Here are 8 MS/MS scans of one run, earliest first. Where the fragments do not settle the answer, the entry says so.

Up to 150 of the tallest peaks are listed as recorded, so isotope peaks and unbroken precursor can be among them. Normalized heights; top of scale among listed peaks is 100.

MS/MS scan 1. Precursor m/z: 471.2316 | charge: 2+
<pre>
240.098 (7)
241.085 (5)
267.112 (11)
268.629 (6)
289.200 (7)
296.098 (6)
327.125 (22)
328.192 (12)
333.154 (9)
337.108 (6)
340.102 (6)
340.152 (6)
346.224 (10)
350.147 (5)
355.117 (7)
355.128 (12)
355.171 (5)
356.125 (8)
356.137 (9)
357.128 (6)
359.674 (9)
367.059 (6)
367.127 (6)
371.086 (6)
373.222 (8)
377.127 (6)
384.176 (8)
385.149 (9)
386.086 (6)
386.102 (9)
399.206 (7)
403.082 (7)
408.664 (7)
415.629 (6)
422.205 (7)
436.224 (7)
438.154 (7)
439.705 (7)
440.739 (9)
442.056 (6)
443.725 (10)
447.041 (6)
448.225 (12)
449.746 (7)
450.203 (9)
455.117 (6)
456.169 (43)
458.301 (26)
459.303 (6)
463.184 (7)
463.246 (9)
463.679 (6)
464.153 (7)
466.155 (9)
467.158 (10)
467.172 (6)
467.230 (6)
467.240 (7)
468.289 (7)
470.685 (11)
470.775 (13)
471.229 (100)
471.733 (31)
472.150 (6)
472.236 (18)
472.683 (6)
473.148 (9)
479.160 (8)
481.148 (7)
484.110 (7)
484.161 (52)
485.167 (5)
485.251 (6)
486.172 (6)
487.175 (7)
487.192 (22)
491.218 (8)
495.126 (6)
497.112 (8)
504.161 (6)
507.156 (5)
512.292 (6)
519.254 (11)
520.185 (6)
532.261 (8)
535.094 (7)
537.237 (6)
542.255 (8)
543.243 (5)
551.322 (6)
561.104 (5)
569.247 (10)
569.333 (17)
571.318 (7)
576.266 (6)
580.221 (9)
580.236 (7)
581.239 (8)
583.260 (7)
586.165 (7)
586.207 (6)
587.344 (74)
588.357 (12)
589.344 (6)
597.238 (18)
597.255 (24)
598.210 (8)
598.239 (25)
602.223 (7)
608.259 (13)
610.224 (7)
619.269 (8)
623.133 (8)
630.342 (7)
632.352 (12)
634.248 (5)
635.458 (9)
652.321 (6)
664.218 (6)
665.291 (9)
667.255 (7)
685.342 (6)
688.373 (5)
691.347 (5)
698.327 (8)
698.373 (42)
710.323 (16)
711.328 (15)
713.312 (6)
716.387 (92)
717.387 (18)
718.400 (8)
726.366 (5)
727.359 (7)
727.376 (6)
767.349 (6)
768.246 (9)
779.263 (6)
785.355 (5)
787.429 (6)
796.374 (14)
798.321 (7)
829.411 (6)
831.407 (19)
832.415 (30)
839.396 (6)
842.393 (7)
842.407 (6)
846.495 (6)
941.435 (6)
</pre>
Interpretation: QD[-18.0106]EELLGR (prob. 75%) or QDE[-18.0106]ELLGR (prob. 10%)
These differ only in where the modification sits.
Peak annotations for the leading candidate:
458.30: y4
587.34: y5
716.39: y6
355.13: b3
484.16: b4
597.26: b5
710.32: b6
767.35: b7
328.19: y3-NH3
569.33: y5-H2O
698.37: y6-H2O
796.37: y7-NH3
337.11: b3-H2O
466.16: b4-H2O
580.22: b5-NH3
327.13: a3
456.17: a4
569.25: a5
471.23: parent++
485.25: int. EELL
459.30: y4 isotope
471.73: parent++ isotope
472.24: parent++ 2nd isotope
485.17: b4 isotope
717.39: y6 isotope

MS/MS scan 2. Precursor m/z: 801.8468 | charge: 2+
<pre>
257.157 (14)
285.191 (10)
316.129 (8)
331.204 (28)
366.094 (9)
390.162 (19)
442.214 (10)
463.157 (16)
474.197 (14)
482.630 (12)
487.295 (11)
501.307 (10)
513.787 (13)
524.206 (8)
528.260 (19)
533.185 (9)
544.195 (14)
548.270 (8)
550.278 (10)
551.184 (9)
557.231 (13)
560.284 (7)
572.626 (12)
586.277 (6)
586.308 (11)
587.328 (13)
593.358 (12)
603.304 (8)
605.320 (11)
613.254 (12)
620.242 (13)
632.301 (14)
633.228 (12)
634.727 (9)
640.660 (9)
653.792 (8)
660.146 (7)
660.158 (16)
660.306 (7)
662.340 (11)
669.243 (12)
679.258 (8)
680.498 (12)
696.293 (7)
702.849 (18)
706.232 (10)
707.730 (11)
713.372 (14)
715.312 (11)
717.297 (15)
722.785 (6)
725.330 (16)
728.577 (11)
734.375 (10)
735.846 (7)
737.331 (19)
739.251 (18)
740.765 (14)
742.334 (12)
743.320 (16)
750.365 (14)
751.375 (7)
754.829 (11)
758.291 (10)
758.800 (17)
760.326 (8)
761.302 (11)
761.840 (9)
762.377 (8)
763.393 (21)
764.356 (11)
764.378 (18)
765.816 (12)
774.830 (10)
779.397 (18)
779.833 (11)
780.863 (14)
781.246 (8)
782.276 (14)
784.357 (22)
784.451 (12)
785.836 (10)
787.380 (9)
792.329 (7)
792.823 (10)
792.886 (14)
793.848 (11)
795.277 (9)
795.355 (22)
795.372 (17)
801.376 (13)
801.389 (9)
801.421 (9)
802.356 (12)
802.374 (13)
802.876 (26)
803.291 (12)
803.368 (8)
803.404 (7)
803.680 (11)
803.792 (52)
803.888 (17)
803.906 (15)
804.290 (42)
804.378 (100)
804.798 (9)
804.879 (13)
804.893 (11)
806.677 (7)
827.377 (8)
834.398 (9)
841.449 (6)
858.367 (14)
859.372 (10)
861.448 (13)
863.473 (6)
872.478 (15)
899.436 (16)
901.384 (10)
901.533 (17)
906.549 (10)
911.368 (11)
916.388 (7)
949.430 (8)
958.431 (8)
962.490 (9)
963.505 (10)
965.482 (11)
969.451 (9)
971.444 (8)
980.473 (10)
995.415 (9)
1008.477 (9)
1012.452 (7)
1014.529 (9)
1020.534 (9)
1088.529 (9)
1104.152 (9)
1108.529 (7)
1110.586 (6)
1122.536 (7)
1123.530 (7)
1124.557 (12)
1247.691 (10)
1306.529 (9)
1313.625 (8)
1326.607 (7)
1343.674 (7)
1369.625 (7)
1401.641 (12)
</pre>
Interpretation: EFGM[+15.9949]C[+57.0215]TVTC[+57.0215]GIGVR (prob. 75%)
Peak annotations:
331.20: y3
501.31: y5
762.38: y7
861.45: y8
962.49: y9
737.33: y13++
257.16: y2-NH3
463.16: b4-H2O

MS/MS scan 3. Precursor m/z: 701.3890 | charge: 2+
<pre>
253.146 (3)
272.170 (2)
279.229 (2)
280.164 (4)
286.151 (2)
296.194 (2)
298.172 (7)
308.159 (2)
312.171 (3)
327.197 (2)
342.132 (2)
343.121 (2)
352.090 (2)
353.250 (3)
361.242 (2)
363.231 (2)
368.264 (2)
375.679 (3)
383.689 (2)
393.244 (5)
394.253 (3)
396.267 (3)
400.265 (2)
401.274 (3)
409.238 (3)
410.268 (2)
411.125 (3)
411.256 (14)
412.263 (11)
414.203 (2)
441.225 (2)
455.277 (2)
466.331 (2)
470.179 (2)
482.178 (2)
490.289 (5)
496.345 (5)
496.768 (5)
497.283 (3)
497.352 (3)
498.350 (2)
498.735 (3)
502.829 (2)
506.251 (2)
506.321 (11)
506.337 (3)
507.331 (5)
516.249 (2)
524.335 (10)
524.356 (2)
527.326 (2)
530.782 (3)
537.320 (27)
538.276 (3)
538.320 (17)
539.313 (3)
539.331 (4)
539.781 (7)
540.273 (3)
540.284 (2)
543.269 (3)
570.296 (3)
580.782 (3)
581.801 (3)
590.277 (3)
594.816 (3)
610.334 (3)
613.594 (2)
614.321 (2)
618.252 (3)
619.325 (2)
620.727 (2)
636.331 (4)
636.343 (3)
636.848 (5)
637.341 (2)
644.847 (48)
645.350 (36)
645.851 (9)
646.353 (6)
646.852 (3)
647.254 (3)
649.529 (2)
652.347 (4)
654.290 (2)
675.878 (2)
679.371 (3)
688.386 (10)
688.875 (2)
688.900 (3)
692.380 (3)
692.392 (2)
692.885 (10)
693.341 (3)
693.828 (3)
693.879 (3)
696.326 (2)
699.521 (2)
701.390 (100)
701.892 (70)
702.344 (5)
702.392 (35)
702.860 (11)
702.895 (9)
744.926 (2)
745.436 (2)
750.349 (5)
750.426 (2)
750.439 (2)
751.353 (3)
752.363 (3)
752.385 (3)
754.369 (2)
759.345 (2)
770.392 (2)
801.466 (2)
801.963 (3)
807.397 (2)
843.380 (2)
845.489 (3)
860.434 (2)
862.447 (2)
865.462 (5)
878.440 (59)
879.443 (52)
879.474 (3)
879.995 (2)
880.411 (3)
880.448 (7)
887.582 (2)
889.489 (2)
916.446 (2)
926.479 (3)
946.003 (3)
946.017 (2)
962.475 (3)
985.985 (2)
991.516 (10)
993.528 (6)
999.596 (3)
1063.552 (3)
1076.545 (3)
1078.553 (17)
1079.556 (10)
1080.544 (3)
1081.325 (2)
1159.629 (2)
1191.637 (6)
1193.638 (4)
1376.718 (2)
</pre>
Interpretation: IPISLPEDHRPK (prob. 99%)
Matched intensity: 62%
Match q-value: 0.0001
Peak annotations:
400.27: y3
537.32: y4
652.35: y5
878.44: y7
991.52: y8
1078.55: y9
539.78: y9++
1191.64: y10
644.85: y11++
411.26: b4
524.34: b5
750.43: b7
865.46: b8
860.43: y7-H2O
636.33: y11-NH3++
393.24: b4-H2O
496.35: a5
692.38: parent-H2O++
701.39: parent++
280.16: int. PIS-H2O
298.17: int. PIS
538.32: y4 isotope
540.28: y9++ isotope
645.35: y11++ isotope
645.85: y11++ 2nd isotope
646.35: y11++ 3rd isotope
701.89: parent++ isotope
702.39: parent++ 2nd isotope
702.90: parent++ 3rd isotope
879.44: y7 isotope
1079.56: y9 isotope

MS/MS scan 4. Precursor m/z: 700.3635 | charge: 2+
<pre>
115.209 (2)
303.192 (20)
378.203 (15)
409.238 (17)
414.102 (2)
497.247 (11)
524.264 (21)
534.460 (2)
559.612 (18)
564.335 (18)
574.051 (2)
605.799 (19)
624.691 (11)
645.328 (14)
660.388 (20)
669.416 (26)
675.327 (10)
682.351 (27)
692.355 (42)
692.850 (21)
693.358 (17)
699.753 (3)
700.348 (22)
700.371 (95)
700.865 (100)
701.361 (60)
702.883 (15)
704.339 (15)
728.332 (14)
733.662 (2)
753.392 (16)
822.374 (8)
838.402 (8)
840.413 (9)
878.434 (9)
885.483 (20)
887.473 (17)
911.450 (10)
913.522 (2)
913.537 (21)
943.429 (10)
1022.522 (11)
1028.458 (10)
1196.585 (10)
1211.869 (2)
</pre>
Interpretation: IYTHPEVAWVGK (prob. 75%)
Peak annotations:
885.48: y8
1022.52: y9
378.20: b3
840.41: b7
911.45: b8
1196.59: b10
497.25: b4-H2O

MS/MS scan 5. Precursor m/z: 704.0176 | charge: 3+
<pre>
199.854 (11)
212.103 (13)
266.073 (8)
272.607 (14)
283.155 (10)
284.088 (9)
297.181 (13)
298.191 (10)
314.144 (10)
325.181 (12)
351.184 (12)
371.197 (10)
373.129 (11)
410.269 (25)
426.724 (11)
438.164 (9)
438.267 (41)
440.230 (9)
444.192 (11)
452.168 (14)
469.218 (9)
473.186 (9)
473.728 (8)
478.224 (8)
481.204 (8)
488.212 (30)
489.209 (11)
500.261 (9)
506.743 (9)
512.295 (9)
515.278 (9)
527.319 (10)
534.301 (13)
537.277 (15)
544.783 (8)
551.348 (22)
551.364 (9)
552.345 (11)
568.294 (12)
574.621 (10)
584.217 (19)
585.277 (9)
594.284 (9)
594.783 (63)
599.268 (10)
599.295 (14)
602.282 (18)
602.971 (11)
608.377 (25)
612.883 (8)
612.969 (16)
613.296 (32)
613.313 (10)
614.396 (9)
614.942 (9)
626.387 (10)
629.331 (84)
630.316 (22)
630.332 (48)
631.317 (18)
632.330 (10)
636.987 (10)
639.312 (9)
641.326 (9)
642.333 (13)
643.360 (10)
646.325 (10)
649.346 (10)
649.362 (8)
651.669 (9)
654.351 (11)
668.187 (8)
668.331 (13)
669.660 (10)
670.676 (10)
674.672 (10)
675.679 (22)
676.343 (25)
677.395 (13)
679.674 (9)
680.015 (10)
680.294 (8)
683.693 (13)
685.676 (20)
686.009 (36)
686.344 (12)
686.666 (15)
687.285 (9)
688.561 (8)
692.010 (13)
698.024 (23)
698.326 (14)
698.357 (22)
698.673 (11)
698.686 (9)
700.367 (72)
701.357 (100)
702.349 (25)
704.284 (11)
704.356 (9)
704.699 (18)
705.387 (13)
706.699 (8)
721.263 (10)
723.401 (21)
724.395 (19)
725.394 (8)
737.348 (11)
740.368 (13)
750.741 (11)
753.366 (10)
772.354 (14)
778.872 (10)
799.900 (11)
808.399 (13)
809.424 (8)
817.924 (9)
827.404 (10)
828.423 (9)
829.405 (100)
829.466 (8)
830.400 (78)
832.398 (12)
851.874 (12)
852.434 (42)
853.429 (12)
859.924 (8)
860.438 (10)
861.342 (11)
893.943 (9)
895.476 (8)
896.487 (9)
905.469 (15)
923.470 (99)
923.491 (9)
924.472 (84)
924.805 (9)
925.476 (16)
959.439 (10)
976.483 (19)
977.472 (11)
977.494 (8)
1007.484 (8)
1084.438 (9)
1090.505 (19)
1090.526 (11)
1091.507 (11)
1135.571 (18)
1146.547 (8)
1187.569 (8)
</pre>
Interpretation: PGGLLLGDEAPNFEANT[-18.0106]TVGR (prob. 40%) or PGGLLLGDEAPNFEANTT[-18.0106]VGR (prob. 40%)
These differ only in where the modification sits.
Peak annotations for the leading candidate:
629.33: y6
700.37: y7
829.41: y8
976.48: y9
1090.53: y10
1187.57: y11
594.28: y11++
212.10: b3
325.18: b4
438.27: b5
551.35: b6
608.38: b7
723.40: b8
852.43: b9
923.49: b10
959.44: y9-NH3
585.28: y11-H2O++
905.47: b10-H2O
895.48: a10
698.02: parent-H2O+++
373.13: int. GDEA
488.21: int. PNFE
630.33: y6 isotope
698.36: parent-H2O+++ isotope
698.69: parent-H2O+++ 2nd isotope
896.49: a10 isotope
977.49: y9 isotope

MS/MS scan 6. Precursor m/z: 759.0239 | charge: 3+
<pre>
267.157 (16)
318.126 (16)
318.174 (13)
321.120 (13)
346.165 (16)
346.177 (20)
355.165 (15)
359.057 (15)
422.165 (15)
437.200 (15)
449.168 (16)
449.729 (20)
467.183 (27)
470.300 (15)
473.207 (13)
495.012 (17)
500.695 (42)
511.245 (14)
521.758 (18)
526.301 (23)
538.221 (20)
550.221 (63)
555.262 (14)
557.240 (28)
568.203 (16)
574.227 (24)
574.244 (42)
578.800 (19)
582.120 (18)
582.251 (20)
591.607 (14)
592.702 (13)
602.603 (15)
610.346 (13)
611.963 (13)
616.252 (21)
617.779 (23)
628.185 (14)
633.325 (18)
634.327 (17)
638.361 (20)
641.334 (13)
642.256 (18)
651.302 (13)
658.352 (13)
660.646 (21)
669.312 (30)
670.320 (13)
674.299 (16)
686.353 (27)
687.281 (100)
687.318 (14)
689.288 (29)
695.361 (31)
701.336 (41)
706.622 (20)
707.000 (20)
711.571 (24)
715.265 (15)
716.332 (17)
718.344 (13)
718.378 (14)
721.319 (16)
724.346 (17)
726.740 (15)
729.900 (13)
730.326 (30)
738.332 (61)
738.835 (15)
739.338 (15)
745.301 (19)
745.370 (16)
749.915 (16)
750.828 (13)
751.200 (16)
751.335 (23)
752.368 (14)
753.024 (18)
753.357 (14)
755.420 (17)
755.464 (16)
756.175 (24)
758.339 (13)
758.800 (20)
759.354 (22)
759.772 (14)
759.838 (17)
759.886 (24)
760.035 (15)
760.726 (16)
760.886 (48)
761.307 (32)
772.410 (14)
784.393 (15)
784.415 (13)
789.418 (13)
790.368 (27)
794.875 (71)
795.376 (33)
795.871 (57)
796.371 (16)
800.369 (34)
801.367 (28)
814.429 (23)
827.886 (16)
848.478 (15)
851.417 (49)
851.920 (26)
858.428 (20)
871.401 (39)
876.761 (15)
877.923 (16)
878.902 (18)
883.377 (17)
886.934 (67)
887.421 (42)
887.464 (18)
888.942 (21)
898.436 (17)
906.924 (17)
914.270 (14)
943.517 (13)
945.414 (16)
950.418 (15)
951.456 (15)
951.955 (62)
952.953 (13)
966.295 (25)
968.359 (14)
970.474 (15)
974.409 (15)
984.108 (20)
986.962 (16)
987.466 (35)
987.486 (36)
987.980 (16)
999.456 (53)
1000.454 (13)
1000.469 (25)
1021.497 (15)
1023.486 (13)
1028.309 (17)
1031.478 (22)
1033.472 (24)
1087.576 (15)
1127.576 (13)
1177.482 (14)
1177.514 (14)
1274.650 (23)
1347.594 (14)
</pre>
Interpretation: GTGSAEALLQNAYQAIHN[+0.9840]EMR (prob. 95%)
Matched intensity: 30%
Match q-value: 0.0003
Peak annotations:
550.22: y4
687.28: y5
800.37: y6
871.40: y7
999.46: y8
1347.59: y11
674.30: y11++
738.33: y12++
794.88: y13++
851.42: y14++
886.93: y15++
951.46: y16++
986.96: y17++
574.24: b7
687.32: b8
877.92: y15-H2O++
1021.50: y18-H2O++
669.31: b8-H2O
753.02: parent-H2O+++
670.32: b8-H2O isotope
738.84: y12++ isotope
739.34: y12++ 2nd isotope
753.36: parent-H2O+++ isotope
795.38: y13++ isotope
795.87: y13++ 2nd isotope
796.37: y13++ 3rd isotope
801.37: y6 isotope
851.92: y14++ isotope
987.47: y17++ isotope
1000.45: y8 isotope

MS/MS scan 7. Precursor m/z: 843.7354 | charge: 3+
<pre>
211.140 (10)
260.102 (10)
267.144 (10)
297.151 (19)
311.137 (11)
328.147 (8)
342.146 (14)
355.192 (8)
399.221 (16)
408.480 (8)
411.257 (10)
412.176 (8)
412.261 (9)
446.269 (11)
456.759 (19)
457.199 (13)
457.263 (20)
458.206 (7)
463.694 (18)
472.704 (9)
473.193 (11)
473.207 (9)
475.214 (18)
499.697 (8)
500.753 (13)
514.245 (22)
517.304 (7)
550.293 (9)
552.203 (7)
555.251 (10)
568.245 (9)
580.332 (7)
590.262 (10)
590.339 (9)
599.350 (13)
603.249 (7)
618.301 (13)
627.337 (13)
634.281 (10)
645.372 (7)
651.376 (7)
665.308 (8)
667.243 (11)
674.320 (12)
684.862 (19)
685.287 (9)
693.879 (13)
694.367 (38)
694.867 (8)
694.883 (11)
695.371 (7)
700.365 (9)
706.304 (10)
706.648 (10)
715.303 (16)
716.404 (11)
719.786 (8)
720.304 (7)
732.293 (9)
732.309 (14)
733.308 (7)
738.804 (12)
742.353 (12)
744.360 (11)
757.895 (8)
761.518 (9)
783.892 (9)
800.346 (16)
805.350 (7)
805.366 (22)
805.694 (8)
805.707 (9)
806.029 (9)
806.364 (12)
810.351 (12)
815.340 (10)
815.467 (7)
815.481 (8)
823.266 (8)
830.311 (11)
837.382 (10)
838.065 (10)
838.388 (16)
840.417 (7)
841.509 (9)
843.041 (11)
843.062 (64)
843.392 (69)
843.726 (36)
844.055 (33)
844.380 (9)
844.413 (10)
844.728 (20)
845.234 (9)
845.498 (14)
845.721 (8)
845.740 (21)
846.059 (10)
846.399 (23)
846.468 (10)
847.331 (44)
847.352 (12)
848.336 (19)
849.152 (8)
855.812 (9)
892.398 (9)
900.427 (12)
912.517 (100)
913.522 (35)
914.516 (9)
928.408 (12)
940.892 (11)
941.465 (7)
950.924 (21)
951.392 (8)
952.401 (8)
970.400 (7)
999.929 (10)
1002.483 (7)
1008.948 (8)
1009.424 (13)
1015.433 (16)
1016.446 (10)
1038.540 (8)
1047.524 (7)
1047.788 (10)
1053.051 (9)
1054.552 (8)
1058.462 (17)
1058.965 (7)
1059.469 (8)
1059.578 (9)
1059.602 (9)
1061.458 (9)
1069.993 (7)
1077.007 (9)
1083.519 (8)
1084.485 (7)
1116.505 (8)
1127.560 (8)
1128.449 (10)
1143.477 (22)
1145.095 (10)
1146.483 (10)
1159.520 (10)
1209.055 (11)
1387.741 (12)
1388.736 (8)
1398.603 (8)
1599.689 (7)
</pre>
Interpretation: QMVNVC[+57.0215]DPAQPETFPVAQALASR (prob. 90%)
Matched intensity: 24%
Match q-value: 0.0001
Peak annotations:
446.27: y4
517.30: y5
645.37: y6
716.40: y7
815.48: y8
912.52: y9
456.76: y9++
1059.60: y10
693.88: y13++
757.90: y14++
260.10: b2
732.31: b6
847.35: b7
1015.43: b9
1143.48: b10
684.86: y13-H2O++
1077.01: y20-H2O++
342.15: b3-NH3
555.25: b5-NH3
715.30: b6-NH3
830.31: b7-NH3
1599.69: b14-H2O
297.15: int. PAQ
328.15: int. PET
412.18: int. DPAQ
475.21: int. PETF
457.26: y9++ isotope
733.31: b6 isotope
913.52: y9 isotope

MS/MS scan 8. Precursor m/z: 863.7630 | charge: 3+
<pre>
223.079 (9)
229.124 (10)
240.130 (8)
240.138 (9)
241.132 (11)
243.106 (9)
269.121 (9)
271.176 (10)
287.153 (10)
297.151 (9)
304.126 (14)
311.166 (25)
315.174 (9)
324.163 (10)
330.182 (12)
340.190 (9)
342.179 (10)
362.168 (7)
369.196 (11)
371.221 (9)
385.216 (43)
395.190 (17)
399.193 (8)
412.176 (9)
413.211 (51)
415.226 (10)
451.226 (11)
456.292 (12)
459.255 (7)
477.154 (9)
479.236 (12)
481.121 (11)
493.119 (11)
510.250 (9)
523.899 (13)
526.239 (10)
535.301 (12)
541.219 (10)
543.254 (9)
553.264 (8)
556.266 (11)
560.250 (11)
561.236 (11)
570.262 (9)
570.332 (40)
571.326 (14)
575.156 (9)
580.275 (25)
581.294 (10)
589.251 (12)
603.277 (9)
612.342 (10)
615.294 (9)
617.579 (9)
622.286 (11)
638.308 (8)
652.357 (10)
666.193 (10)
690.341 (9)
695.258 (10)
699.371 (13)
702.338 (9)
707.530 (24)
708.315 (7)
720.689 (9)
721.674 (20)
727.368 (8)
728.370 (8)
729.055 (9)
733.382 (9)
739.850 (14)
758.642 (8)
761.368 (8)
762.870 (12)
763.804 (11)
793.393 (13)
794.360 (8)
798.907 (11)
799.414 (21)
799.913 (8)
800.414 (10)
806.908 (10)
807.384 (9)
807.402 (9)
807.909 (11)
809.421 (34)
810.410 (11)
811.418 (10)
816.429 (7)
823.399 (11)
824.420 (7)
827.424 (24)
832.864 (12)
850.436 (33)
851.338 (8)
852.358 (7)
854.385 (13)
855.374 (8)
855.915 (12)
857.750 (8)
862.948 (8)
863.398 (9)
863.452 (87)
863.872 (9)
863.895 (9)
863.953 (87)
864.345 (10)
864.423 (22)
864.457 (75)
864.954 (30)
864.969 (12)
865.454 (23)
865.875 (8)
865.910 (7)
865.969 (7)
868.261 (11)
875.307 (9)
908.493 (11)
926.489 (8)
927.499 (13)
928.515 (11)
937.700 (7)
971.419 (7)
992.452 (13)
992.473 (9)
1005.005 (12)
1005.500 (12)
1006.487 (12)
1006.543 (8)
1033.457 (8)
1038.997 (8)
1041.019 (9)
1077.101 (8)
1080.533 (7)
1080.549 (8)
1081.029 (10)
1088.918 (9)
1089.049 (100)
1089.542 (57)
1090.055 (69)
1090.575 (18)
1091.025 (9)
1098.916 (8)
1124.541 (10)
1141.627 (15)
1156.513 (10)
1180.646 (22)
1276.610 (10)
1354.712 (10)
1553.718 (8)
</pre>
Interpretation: AGGAGVPAFYTPT[-18.0106]GYGTLVQEGGAPIR (prob. 25%) or AGGAGVPAFYTPTGYGT[-18.0106]LVQEGGAPIR (prob. 10%)
These differ only in where the modification sits.
Peak annotations for the leading candidate:
456.29: y4
570.33: y6
699.37: y7
827.42: y8
926.49: y9
799.41: y16++
1005.01: y19++
1089.05: y21++
413.21: b6
581.29: b8
728.37: b9
992.47: b11
271.18: y2-NH3
809.42: y8-H2O
810.41: y8-NH3
908.49: y9-H2O
1080.53: y21-NH3++
385.22: a6
857.75: parent-H2O+++
243.11: int. GGAG
304.13: int. T[-18.0106]GY
362.17: int. YTP
580.28: int. PAFYT
799.91: y16++ isotope
800.41: y16++ 2nd isotope
811.42: y8-NH3 isotope
1005.50: y19++ isotope
1081.03: y21-NH3++ isotope
1089.54: y21++ isotope

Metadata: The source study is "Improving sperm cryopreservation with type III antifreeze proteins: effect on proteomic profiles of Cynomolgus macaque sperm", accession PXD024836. Sample details: organism: Macaca fascicularis; material: sperm. The protein sample was treated with trypsin for digestion. The instrument was timsTOF Pro.